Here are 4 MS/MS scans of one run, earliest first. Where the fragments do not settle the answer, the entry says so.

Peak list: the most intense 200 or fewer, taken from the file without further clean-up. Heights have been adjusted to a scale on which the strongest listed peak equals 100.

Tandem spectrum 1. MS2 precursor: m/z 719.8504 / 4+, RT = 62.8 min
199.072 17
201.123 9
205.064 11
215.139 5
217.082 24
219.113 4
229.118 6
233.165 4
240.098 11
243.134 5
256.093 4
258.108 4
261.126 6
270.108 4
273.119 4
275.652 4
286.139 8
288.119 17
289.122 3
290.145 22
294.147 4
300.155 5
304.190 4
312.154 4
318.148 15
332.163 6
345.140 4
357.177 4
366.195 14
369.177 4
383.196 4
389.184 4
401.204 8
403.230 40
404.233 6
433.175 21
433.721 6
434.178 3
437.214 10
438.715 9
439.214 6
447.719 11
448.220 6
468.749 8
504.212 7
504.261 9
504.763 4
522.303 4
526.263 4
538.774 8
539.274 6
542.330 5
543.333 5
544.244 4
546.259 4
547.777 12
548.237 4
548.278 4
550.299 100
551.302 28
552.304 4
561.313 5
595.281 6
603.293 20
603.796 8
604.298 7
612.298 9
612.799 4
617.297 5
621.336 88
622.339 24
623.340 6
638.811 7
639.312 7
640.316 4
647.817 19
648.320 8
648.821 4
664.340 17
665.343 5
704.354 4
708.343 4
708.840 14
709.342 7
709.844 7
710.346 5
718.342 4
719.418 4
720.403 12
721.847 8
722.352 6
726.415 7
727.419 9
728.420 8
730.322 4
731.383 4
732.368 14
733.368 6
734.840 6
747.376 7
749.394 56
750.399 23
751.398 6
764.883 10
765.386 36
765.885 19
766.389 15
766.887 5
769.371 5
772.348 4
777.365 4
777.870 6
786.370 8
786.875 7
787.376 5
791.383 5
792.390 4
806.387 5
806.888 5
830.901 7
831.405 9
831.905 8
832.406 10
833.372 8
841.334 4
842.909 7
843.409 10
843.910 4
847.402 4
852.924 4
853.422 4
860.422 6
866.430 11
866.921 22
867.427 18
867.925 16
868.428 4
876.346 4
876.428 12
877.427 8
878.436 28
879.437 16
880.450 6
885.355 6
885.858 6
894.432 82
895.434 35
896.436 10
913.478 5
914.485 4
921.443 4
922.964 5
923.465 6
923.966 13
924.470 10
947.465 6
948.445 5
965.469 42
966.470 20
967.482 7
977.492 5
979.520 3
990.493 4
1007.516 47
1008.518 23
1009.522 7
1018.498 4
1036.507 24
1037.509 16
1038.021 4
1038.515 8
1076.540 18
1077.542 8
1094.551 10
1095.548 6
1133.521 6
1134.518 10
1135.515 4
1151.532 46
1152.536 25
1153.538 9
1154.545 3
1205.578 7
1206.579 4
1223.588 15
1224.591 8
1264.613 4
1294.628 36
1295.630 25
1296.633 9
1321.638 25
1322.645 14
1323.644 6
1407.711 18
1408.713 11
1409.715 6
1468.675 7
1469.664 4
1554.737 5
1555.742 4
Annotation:
199.072: int(SE-H2O)
201.123: int(IS)
205.064: int(M(+15.99)G)
215.139: int(EI-CO)
217.082: int(SE)
219.113: b4++
229.118: int(VE)
240.098: int(EQ-H2O)
243.134: int(EI)
258.108: int(EQ)
261.126: int(IM(+15.99))
270.108: int(SEA-H2O)
273.119: y2-NH3
275.652: b5++
286.139: int(GLD)
288.119: int(SEA)
289.122: int(SEA) iso1
290.145: y2
300.155: b3
318.148: int(IM(+15.99)G)
332.163: int(AIM(+15.99))
345.140: int(NTE)
357.177: int(GLDA)
366.195: y6-H2O++
383.196: b7++
389.184: int(AIM(+15.99)G)
401.204: int(ISEA)
403.230: y3
404.233: y3 iso1
433.175: int(M(+15.99)GLD)
434.178: int(M(+15.99)GLD) iso1
437.214: b4
438.715: b8-H2O++
439.214: b8-H2O++ iso1
447.719: b8++
448.220: b8++ iso1
504.261: b9++
504.763: b9++ iso1
522.303: a5
538.774: b10-H2O++
539.274: b10-H2O++ iso1
547.777: b10++
548.278: b10++ iso1
550.299: b5
551.302: b5 iso1
552.304: b5 iso2
603.293: b11-H2O++
603.796: b11-H2O++ iso1
604.298: b11-H2O++ iso2
612.298: b11++
612.799: b11++ iso1
621.336: y5
622.339: y5 iso1
623.340: y5 iso2
638.811: b12-H2O++
639.312: b12-H2O++ iso1
647.817: b12++
648.320: b12++ iso1
648.821: b12++ iso2
664.340: b6
665.343: b6 iso1
704.354: b13++
731.383: y6-H2O
732.368: y6-NH3
733.368: y6-NH3 iso1
734.840: y13++
747.376: b7-H2O
749.394: y6
750.399: y6 iso1
751.398: y6 iso2
765.386: b7
766.389: b7 iso1
769.371: b14-NH3++
777.870: b14++
791.383: y14++
806.387: b15++
806.888: b15++ iso1
860.422: y7-H2O
876.428: b8-H2O
877.427: b8-H2O iso1
878.436: y7
879.437: y7 iso1
894.432: b8
895.434: b8 iso1
896.436: b8 iso2
947.465: y8-H2O
948.445: y8-NH3
965.469: y8
966.470: y8 iso1
967.482: y8 iso2
979.520: a9
990.493: b9-NH3
1007.516: b9
1008.518: b9 iso1
1009.522: b9 iso2
1018.498: y9-H2O
1036.507: y9
1037.509: y9 iso1
1038.515: y9 iso2
1076.540: b10-H2O
1077.542: b10-H2O iso1
1094.551: b10
1095.548: b10 iso1
1133.521: y10-H2O
1134.518: y10-H2O iso1
1135.515: y10-H2O iso2
1151.532: y10
1152.536: y10 iso1
1153.538: y10 iso2
1154.545: y10 iso3
1205.578: b11-H2O
1206.579: b11-H2O iso1
1223.588: b11
1224.591: b11 iso1
1264.613: y11
1294.628: b12
1295.630: b12 iso1
1296.633: b12 iso2
1321.638: y12
1322.645: y12 iso1
1323.644: y12 iso2
1407.711: b13
1408.713: b13 iso1
1409.715: b13 iso2
1468.675: y13
1554.737: b14
1555.742: b14 iso1
Candidate: AVEHINTEISEAIM(+15.99)GLDASEQAFLDR via the M+1 peak
Estimated confidence: 99%
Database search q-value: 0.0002 | Precursor neutral mass: 2875.372 Da (M+1 peak) | Order not fixed by the main ion series: A1-E3, A22-F23, D25-R26

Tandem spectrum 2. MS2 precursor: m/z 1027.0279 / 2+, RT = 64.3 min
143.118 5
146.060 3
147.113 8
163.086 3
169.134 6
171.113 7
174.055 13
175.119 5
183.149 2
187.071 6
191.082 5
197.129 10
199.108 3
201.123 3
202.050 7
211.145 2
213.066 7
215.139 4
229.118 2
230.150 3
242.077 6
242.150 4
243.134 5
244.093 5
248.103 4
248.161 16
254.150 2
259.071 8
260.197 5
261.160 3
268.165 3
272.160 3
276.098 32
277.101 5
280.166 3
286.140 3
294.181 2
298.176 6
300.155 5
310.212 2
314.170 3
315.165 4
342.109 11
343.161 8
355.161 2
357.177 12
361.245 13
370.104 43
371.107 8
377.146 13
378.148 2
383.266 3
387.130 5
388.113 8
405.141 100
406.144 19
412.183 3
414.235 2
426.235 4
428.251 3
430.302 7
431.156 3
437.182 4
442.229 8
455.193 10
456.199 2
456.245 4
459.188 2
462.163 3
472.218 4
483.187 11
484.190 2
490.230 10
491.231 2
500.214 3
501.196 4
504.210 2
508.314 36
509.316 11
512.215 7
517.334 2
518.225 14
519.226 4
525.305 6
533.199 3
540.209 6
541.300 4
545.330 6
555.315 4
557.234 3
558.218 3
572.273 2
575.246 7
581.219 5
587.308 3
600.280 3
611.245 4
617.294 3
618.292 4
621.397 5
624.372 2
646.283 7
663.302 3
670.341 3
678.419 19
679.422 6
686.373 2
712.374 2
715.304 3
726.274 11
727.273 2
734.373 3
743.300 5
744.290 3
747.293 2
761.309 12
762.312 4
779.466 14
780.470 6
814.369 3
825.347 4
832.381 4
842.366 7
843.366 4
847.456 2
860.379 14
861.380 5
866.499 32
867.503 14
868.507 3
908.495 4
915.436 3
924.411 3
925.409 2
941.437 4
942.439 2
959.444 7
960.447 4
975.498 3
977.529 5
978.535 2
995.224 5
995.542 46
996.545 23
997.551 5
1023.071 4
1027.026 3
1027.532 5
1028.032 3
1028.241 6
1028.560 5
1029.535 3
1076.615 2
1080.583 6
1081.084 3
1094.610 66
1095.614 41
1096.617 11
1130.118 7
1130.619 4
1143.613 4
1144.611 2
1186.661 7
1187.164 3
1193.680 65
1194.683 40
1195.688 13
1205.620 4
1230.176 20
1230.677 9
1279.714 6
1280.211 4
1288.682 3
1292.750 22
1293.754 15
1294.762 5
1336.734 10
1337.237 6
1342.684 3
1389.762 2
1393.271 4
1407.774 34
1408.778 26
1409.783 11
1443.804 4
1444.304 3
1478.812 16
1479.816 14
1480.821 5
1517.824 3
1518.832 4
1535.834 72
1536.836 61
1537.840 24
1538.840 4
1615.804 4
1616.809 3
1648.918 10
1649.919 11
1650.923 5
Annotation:
143.118: int(IG-CO)
147.113: y1
171.113: int(IG)
187.071: int(GE)
191.082: a1
197.129: int(LT-H2O)
201.123: int(VE-CO)
215.139: int(LT)
229.118: int(VE)
230.150: y2-H2O
242.150: int(IGA)
243.134: int(EI)
244.093: int(GAD)
248.103: a2
248.161: y2
254.150: int(TGI-H2O)
261.160: int(IF)
272.160: int(TGI)
276.098: b2
277.101: b2 iso1
286.140: int(ADV)
300.155: int(GEI)
314.170: int(DVV)
343.161: int(GADV)
357.177: int(GEIG)
361.245: y3
377.146: a3
378.148: a3 iso1
387.130: b3-H2O
405.141: b3
406.144: b3 iso1
490.230: a4
491.231: a4 iso1
500.214: b4-H2O
508.314: y4
509.316: y4 iso1
518.225: b4
519.226: b4 iso1
557.234: b5-H2O
575.246: b5
618.292: a6
621.397: y5
646.283: b6
678.419: y6
679.422: y6 iso1
743.300: b7-H2O
761.309: b7
762.312: b7 iso1
779.466: y7
780.470: y7 iso1
832.381: a8
842.366: b8-H2O
843.366: b8-H2O iso1
860.379: b8
861.380: b8 iso1
866.499: y8
867.503: y8 iso1
868.507: y8 iso2
941.437: b9-H2O
942.439: b9-H2O iso1
959.444: b9
960.447: b9 iso1
977.529: y9-H2O
978.535: y9-H2O iso1
995.542: y9
996.545: y9 iso1
997.551: y9 iso2
1027.026: precursor++
1027.532: precursor++ iso1
1028.032: precursor++ iso2
1094.610: y10
1095.614: y10 iso1
1096.617: y10 iso2
1193.680: y11
1194.683: y11 iso1
1195.688: y11 iso2
1292.750: y12
1293.754: y12 iso1
1294.762: y12 iso2
1389.762: y13-H2O
1407.774: y13
1408.778: y13 iso1
1409.783: y13 iso2
1478.812: y14
1479.816: y14 iso1
1480.821: y14 iso2
1517.824: y15-H2O
1518.832: y15-H2O iso1
1535.834: y15
1536.836: y15 iso1
1537.840: y15 iso2
1538.840: y15 iso3
1648.918: y16
1649.919: y16 iso1
1650.923: y16 iso2
Candidate: W(+31.99)GEIGADVVVESTGIFLTK
Estimated confidence: 90%
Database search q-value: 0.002 | Precursor neutral mass: 2052.041 Da | Order not fixed by the main ion series: W1-G2

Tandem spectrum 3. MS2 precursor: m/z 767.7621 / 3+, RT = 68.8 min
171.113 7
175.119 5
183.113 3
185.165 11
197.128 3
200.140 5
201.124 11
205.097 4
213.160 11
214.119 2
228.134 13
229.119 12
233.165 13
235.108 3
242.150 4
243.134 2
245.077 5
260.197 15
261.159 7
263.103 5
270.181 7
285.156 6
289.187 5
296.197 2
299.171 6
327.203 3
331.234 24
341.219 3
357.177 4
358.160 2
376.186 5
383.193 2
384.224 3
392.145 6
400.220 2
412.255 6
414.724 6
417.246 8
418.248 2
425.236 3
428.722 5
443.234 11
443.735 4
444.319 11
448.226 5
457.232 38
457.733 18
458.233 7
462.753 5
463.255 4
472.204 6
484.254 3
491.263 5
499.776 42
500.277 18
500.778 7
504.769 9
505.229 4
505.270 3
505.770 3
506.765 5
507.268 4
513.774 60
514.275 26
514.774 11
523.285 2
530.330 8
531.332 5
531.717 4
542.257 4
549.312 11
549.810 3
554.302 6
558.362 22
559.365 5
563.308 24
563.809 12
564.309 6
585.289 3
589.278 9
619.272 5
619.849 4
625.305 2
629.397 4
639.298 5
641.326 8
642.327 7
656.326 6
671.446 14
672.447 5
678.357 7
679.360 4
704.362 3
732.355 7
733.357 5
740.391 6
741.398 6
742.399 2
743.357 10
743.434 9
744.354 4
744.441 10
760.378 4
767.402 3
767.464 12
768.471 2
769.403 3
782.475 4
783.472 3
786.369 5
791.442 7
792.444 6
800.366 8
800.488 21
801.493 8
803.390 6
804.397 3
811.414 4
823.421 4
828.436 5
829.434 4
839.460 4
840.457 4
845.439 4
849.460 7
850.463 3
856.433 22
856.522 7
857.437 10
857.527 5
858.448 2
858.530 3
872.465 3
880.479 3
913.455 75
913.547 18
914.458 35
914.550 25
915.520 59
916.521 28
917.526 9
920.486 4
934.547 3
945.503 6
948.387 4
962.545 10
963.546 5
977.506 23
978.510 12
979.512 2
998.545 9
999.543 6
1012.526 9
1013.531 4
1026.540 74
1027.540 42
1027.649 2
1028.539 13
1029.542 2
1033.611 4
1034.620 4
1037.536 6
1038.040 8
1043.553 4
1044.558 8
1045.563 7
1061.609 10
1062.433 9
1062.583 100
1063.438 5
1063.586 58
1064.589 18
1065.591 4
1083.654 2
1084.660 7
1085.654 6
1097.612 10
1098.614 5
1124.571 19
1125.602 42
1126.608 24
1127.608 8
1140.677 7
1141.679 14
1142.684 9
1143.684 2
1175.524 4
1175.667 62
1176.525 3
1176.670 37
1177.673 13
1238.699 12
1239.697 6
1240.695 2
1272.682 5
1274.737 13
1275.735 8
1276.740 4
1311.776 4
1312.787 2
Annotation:
171.113: int(GI)
185.165: int(LV-CO)
200.140: int(LN-CO)
213.160: int(LV)
228.134: int(LN)
233.165: int(LF-CO)
235.108: int(FD-CO)
243.134: int(EL)
245.077: int(DE)
260.197: y2
261.159: int(LF)
263.103: int(FD)
270.181: int(GLV)
299.171: int(NIA)
331.234: y3
341.219: int(LNI)
357.177: int(ELN)
358.160: int(DEL)
376.186: int(LFD)
383.193: int(DPGI)
392.145: int(FDE)
412.255: int(LNIA)
428.722: b8++
444.319: y4
448.226: b9-H2O++
457.232: b9++
457.733: b9++ iso1
458.233: b9++ iso2
472.204: int(DELN)
504.769: b10-H2O++
505.229: int(LFDE)
505.270: b10-H2O++ iso1
505.770: b10-H2O++ iso2
513.774: b10++
514.275: b10++ iso1
514.774: b10++ iso2
523.285: y9-NH3++
554.302: b11-H2O++
558.362: y5
559.365: y5 iso1
563.308: b11++
563.809: b11++ iso1
564.309: b11++ iso2
589.278: b5
619.849: b12++
671.446: y6
672.447: y6 iso1
743.357: b7
744.354: b7 iso1
782.475: y7-H2O
783.472: y7-H2O iso1
800.488: y7
801.493: y7 iso1
828.436: a8
829.434: a8 iso1
849.460: b9-CH4SO
850.463: b9-CH4SO iso1
856.433: b8
857.437: b8 iso1
858.448: b8 iso2
913.455: b9
914.458: b9 iso1
915.520: y8
916.521: y8 iso1
917.526: y8 iso2
962.545: b10-CH4SO
963.546: b10-CH4SO iso1
998.545: a10
999.543: a10 iso1
1012.526: b19-NH3++
1026.540: b10
1027.540: b10 iso1
1028.539: b10 iso2
1029.542: b10 iso3
1061.609: b11-CH4SO
1062.583: y9
1063.586: y9 iso1
1064.589: y9 iso2
1065.591: y9 iso3
1097.612: a11
1098.614: a11 iso1
1125.602: b11
1126.608: b11 iso1
1127.608: b11 iso2
1175.667: y10
1176.670: y10 iso1
1177.673: y10 iso2
1238.699: b12
1239.697: b12 iso1
1240.695: b12 iso2
1274.737: y11
1275.735: y11 iso1
1276.740: y11 iso2
Candidate: GM(+15.99)LRDPGIGLVLFDELNIALK via the M+1 peak
Estimated confidence: 98%
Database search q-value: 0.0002 | Precursor neutral mass: 2300.264 Da (M+1 peak) | Order not fixed by the main ion series: G1-D5, P6-G7, L20-K21

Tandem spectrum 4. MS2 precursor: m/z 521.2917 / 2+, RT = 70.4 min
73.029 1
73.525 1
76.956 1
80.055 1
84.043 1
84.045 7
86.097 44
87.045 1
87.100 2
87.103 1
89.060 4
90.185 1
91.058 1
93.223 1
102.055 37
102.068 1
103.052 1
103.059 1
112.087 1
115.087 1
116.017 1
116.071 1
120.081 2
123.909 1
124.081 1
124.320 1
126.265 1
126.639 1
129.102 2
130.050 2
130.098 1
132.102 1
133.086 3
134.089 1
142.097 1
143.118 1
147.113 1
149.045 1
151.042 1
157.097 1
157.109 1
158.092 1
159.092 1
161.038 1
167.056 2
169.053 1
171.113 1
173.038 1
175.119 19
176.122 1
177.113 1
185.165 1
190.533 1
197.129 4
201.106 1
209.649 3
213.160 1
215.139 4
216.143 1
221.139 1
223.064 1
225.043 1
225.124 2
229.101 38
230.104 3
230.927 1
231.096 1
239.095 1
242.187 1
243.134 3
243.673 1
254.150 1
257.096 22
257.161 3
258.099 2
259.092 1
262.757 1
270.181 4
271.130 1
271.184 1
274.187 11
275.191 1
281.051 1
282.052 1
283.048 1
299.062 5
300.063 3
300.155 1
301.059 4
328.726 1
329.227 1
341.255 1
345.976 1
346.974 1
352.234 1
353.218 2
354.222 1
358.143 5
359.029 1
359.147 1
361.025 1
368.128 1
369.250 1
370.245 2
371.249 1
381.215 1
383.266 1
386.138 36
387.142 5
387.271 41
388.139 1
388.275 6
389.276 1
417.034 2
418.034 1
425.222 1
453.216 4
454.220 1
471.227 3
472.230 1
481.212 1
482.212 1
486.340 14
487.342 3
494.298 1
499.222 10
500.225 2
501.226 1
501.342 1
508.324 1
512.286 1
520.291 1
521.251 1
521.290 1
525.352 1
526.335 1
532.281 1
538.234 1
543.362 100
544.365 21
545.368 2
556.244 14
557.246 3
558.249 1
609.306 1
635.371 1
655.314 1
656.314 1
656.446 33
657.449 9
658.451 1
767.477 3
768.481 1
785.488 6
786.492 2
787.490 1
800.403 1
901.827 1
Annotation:
84.045: imm. E-H2O
86.097: imm. L/I
87.100: imm. L/I iso1
102.055: imm. E
103.059: imm. E iso1
112.087: imm. R-NH3
116.017: a1
129.102: int(GV-CO)
143.118: int(LG-CO)
157.097: int(GV)
157.109: y1-H2O
158.092: y1-NH3
171.113: int(LG)
175.119: y1
176.122: y1 iso1
185.165: int(VL-CO)
213.160: int(VL)
215.139: int(LE-CO)
216.143: int(LE-CO) iso1
225.124: int(LE-H2O)
229.101: a2
230.104: a2 iso1
243.134: int(LE)
243.673: y4++
257.096: b2
257.161: y2-NH3
258.099: b2 iso1
270.181: int(LGV)
271.184: int(LGV) iso1
274.187: y2
275.191: y2 iso1
300.155: int(ELG)
328.726: y6++
329.227: y6++ iso1
358.143: a3
359.147: a3 iso1
368.128: b3-H2O
369.250: int(GVLV)
370.245: y3-NH3
371.249: y3-NH3 iso1
383.266: int(LGVL)
386.138: b3
387.142: b3 iso1
387.271: y3
388.275: y3 iso1
389.276: y3 iso2
471.227: a4
472.230: a4 iso1
481.212: b4-H2O
482.212: b4-H2O iso1
486.340: y4
487.342: y4 iso1
499.222: b4
500.225: b4 iso1
501.226: b4 iso2
512.286: precursor-H2O++
521.290: precursor++
526.335: y5-NH3
538.234: b5-H2O
543.362: y5
544.365: y5 iso1
545.368: y5 iso2
556.244: b5
557.246: b5 iso1
558.249: b5 iso2
655.314: b6
656.314: b6 iso1
656.446: y6
657.449: y6 iso1
658.451: y6 iso2
767.477: y7-H2O
768.481: y7-H2O iso1
785.488: y7
786.492: y7 iso1
787.490: y7 iso2
Candidate: C(+39.99)LELGVLVR
Estimated confidence: 75%
Alternatives: none of these (prob. 25%)
Precursor neutral mass: 1040.569 Da

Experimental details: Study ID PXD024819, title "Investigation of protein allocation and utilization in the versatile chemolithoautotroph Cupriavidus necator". The sample material stems from Cupriavidus necator H16. Sample details: strain: H16 (DSM 428); genome: GCA_000009285.2; material: whole cells; setting: chemostat steady state; medium: minimal medium, ammonium limitation (fructose carbon source); dilution rate: 0.25 per hour. The sample was digested using trypsin. Recorded with HCD fragmentation (instrument: Q Exactive HF).